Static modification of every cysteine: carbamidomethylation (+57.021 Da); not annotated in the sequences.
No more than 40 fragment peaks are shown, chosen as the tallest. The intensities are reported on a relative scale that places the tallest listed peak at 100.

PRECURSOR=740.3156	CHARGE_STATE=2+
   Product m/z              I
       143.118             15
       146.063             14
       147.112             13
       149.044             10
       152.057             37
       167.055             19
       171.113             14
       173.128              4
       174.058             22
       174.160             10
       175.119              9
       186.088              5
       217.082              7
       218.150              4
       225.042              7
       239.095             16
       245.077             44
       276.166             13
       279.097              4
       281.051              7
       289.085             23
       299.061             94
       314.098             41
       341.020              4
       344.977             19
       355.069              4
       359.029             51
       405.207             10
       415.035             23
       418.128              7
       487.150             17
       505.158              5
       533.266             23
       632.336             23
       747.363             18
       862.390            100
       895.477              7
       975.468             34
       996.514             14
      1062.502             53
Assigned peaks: 175.119: y(1) +R, 276.166: y(2) +T, 405.207: y(3) +E, 533.266: y(4) +Q, 632.336: y(5) +V, 747.363: y(6) +D, 862.390: y(7) +D, 975.468: y(8) +I, 1062.502: y(9) +S, 174.058: b(1) +(ac)-M, 289.085: b(2) +D, 418.128: b(3) +E, 505.158: b(4) +S, 487.150: b(4)-18, 146.063: a(1), 217.082: int ES, 245.077: int DE
Top candidate: (ac)-MDESIDDVQETR (99%)
Mods: acetylation on the N-terminus; Molecular formula: C58H94N16O27S; Calculated mass: 1478.6195 Da; Explained intensity: 50%; Cleavages seen: 11 of 11; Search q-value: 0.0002; Source protein: RNA polymerase-associated protein CTR9 (ctr-9, Q03560); Measured neutral mass: 1478.617 Da; Order taken from the database: none

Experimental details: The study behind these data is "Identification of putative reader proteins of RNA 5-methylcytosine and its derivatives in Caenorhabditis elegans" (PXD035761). Taxon: Caenorhabditis elegans. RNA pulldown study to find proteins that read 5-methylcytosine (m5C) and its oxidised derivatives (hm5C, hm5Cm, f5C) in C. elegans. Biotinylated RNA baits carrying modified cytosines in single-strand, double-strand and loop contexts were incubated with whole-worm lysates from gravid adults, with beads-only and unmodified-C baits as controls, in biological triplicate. Sample conditions: material: whole worm lysate, RNA bait pulldown; time: gravid adult; medium: NGM plates with E. coli HB101. The peptides come from proteins digested with trypsin. Instrument | Q Exactive. The peak lists were processed by MaxQuant, which moves fragments of known charge to their 1+ m/z.